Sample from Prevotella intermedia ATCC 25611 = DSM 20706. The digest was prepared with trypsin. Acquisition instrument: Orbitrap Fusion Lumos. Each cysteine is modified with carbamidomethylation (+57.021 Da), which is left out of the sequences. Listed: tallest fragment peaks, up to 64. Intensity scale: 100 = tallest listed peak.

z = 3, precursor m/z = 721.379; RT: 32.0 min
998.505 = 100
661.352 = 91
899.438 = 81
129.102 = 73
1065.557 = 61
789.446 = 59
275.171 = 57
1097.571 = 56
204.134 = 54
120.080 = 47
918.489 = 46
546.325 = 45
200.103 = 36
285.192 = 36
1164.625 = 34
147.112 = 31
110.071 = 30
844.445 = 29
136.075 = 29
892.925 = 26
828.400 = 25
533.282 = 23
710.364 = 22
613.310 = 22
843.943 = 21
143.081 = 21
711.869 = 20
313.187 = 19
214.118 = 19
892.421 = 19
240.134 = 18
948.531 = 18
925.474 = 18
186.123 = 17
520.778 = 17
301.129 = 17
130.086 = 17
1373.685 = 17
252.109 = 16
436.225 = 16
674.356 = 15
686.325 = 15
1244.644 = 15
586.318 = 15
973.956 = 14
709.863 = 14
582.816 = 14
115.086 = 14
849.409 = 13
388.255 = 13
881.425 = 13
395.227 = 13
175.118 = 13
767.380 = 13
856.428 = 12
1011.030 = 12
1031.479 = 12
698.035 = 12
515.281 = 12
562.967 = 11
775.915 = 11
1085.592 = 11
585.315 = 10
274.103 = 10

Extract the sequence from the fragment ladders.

The precursor has m/z 721.379 and charge 3+, which gives a neutral mass of 2161.115 Da.

y series, read from the C-terminus, beginning at water plus a proton (19.018):
y1 147.112: +128.094 = K
y2 204.134: +57.022 = G
y3 275.171: +71.037 = A
y4 388.255: +113.084 = L/I
y6 546.325: +158.070 = possibly A + S, or G + T (order not shown)
y7 661.352: +115.027 = D
y8 789.446: +128.094 = K
y9 918.489: +129.043 = E
y10 1065.557: +147.068 = F
y11 1164.625: +99.068 = V
Going from the last y ion to the whole peptide (MH+): 997.50 = a gap of unknown composition

Here is the b series, read from the N-terminus and starting from a proton (1.007):
b2 143.081: +142.074 = a gap consistent with A + A
b3 200.103: +57.022 = G
b4 313.187: +113.084 = L/I
b6 613.310: +300.123 = possibly H + Y, or N + W (order not shown)
b8 828.400: +215.090 = possibly N + T, or Q + S (order not shown)
b9 899.438: +71.038 = A
b10 998.505: +99.067 = V
b11 1097.571: +99.066 = V
b12 1244.644: +147.073 = F
b13 1373.685: +129.041 = E

The steps fix (142.074 Da)GL(300.123 Da)(215.090 Da)AVVFEKD(158.070 Da)LAGK, where a mass stands for residues that they leave open. Mass does not tell L from I, so L stands for either.

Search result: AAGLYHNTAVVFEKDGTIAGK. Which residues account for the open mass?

142.074: AA, 142.074 by calculation
300.123: YH, 300.122 by calculation
215.090: NT, 215.091 by calculation
158.070: GT, 158.069 by calculation
Total: 2161.117 Da calculated, 2161.115 Da from the precursor.

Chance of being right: 0.99
Fragment matches: 110.071 -> imm H, 115.086 -> a2+, 120.080 -> imm F, 129.102 -> y1-H2O+, 130.086 -> y1-NH3+, 136.075 -> imm Y, 143.081 -> b2+, 147.112 -> y1+, 186.123 -> y2-H2O+, 200.103 -> b3+, 204.134 -> y2+, 252.109 -> internal-HN, 274.103 -> internal-DGT, 275.171 -> y3+, 285.192 -> a4+, 301.129 -> internal-YH, 313.187 -> b4+, 388.255 -> y4+, 395.227 -> y8++, 533.282 -> y10++, 546.325 -> y6+, 582.816 -> y11++, 585.315 -> a6+, 613.310 -> b6+, 661.352 -> y7+, 789.446 -> y8+, 828.400 -> b8+, 843.943 -> y16++, 844.445 -> y16++ iso1, 881.425 -> b9-H2O+, 899.438 -> b9+, 918.489 -> y9+, 925.474 -> y17++, 998.505 -> b10+, 1065.557 -> y10+, 1097.571 -> b11+, 1164.625 -> y11+, 1244.644 -> b12+, 1373.685 -> b13+